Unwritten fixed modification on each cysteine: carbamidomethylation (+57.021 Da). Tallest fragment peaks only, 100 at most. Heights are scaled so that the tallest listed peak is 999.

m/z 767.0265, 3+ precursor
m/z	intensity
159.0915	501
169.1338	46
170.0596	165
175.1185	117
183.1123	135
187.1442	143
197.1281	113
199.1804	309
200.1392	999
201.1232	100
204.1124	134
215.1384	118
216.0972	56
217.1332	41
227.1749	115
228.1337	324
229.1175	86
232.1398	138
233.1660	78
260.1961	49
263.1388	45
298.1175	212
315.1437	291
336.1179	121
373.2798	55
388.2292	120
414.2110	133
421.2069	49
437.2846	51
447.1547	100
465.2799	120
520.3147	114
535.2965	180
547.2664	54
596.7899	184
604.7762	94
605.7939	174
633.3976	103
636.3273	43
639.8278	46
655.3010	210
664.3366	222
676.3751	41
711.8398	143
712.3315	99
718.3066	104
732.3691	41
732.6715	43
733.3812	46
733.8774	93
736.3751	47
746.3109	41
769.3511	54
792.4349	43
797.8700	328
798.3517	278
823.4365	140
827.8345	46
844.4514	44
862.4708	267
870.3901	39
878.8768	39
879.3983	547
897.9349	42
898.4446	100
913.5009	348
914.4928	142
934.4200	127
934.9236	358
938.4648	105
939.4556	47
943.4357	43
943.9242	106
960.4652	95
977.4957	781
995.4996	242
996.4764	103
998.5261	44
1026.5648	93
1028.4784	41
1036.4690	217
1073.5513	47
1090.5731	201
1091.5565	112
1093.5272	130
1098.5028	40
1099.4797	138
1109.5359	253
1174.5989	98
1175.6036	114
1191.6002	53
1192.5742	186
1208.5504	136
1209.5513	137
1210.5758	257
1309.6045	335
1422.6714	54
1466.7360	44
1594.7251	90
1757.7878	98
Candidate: NIWQYGDITDDDAKEFGVGR
Confidence: 99%
Mods: none
Theoretical neutral mass: 2298.0553 Da
Precursor mass error: +1.0 ppm
Intensity explained: 48%
Backbone bonds with an ion: 15 of 19
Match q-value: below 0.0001
Measured neutral mass: 2298.058 Da
Residues the ladder does not order: N1-I2, D11-A13, G17-V18
Peak labels:
159.0915 Imm-W
175.1185 y1
187.1442 IT-CO internal
197.1281 IT-H2O internal
200.1392 a2
201.1232 DI-CO internal
215.1384 IT internal
228.1337 b2
229.1175 DI internal
232.1398 y2
315.1437 WQ internal
336.1179 YGD internal
388.2292 y4
414.2110 b3
535.2965 y5
547.2664 y10^2
604.7762 y11^2
655.3010 y12^2
664.3366 y6
711.8398 y13^2
769.3511 y14^2
792.4349 y7
797.8700 y15^2
870.3901 y16-H2O^2
879.3983 y16^2
934.4200 y17-H2O^2
934.9236 y17-NH3^2
943.4357 y17^2
1036.4690 y18^2
1093.5272 y10
1208.5504 y11
1209.5513 y11 M+1
1309.6045 y12
1422.6714 y13
1594.7251 y15
1757.7878 y16

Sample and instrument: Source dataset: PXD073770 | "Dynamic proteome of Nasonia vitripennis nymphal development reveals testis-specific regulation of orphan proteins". Sample from Nasonia vitripennis. Enzymatic digestion was performed using trypsin. The peptides were measured on Q Exactive HF.